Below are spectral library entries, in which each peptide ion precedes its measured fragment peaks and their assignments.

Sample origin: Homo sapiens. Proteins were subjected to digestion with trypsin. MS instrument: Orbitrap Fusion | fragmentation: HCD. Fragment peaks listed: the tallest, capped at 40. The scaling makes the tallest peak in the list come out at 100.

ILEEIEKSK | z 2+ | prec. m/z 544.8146
```
[120.684,7.27],
[123.911,7.13],
[129.102,22.80] "y1-H2O",
[136.518,7.82],
[185.165,42.99],
[187.144,22.69],
[199.180,100.00] "a2",
[213.160,21.74],
[215.140,24.28] "internal LE-CO",
[227.175,45.17] "b2",
[233.249,7.12],
[234.146,10.24] "y2",
[240.135,11.96] "internal EK-H2O",
[243.134,11.10] "internal LE",
[258.145,9.81] "internal EK",
[303.489,7.57],
[314.208,10.16],
[362.239,15.31] "y3",
[372.179,11.90] "internal LEE",
[429.589,7.37],
[488.273,24.44] "y8++",
[491.283,16.32] "y4",
[500.309,8.75],
[514.274,14.87],
[597.313,12.98],
[604.367,12.23] "y5",
[661.310,15.65],
[680.231,10.24],
[707.434,7.00],
[710.399,14.36],
[733.411,29.44] "y6",
[774.396,7.94],
[805.384,24.61],
[811.442,31.64],
[844.437,16.20] "y7-H2O",
[862.453,95.46] "y7",
[875.440,45.65],
[895.587,8.50],
[975.537,42.11] "y8",
[1124.487,16.10]
```
Assignment confidence: 99%